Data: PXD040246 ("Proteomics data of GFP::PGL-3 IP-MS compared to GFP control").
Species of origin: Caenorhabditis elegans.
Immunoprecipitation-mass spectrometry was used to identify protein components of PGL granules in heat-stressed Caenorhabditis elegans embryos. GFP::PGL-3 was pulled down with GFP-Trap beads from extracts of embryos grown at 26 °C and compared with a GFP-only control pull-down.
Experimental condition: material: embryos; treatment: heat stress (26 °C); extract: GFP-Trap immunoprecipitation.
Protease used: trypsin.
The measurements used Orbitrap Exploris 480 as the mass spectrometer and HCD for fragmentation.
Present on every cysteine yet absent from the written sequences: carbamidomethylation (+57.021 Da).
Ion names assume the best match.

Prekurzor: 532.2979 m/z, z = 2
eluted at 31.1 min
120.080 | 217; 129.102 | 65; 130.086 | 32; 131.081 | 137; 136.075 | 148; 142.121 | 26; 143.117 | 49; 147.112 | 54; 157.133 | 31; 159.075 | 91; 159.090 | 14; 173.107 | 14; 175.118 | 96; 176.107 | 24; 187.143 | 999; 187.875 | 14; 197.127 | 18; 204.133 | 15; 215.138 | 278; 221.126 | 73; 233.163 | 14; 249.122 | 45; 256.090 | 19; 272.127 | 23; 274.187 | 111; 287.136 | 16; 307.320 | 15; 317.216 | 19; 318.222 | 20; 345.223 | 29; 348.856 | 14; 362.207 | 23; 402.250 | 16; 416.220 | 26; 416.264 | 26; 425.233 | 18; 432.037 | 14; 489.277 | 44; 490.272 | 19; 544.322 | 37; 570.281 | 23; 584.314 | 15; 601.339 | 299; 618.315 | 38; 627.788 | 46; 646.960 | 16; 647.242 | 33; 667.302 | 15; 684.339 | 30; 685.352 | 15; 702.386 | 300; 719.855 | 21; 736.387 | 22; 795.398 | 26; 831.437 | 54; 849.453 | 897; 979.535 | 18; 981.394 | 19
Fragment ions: y1 +R 175.12; y3 +GI 345.22; y4 +A 416.26; y5 +Q 544.32; y6 +G 601.34; y7 +T 702.39; y8 +F 849.45; y8^2 425.23; b2 +TI 215.14; b3 +F 362.21; y6-NH3 584.31; y7-NH3 685.35; y8-H2O 831.44; y8-H2O^2 416.22; b2-H2O 197.13; a2 187.14; internal TG-CO 131.08; internal TG 159.08; internal FT-CO 221.13; internal FT 249.12; internal TGQ 287.14; imm. F 120.08
Ranked matches:
1. TIFTGQAGIR - 99%
Modifications: none
Elemental formula: C47H78N14O14
Calculated mass: 1062.5822 Da
Precursor mass error: -0.9 ppm
Explained intensity: 77%
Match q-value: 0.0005
Protein's organism: Caenorhabditis elegans
Observed mass: 1062.581 Da
Stretches of unproven order: T1-I2, G8-I9